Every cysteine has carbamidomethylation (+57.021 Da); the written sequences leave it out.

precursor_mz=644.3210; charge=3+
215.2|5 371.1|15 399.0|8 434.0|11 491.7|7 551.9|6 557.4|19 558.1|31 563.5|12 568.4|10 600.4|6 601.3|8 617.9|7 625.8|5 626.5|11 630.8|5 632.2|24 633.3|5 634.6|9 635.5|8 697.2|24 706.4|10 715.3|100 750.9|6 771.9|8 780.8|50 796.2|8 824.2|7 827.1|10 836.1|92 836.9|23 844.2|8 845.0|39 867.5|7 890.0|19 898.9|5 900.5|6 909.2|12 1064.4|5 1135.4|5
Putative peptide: LEQMPSK[Label:13C(6)]EDAVEHFMK[Label:13C(6)] (0.99)
Formula: C71[13C]12H131N21O27S2; Calculated monoisotopic mass: 1929.9367 Da; Share of listed intensity explained: 57%; Backbone bonds with an ion: 11 of 15; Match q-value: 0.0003; Protein: Poly [ADP-ribose] polymerase (Parp1, Q921K2); Neutral mass: 1929.941 Da; Residues whose order the peaks leave open: P5-E8, E12-H13
Fragment annotation: 215.2 (a2+), 371.1 (b3+), 434.0 (y7++), 491.7 (y8++), 563.5 (y14+++), 568.4 (b10++ or y4+), 617.9 (b11++), 697.2 (y5+), 706.4 (y12-H2O++), 715.3 (y12++), 750.9 (b13++), 771.9 (y13-H2O++), 780.8 (y13++), 796.2 (y6+), 824.2 (b14++), 845.0 (y14++), 867.5 (y7+), 890.0 (b15++), 900.5 (y15-H2O++), 909.2 (y15++), 1064.4 (b9+), 1135.4 (b10+)

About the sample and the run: The sample is from Mus musculus. The sample: strain: TtT/GF; material: cultured cells; silac mix: vehicle (light) and SB431542 TGFβ receptor I inhibitor (heavy); fraction: fraction 5. The enzyme used for digestion was trypsin. Spectra from LTQ Orbitrap. The fragment scans are low resolution (about ±0.5 m/z).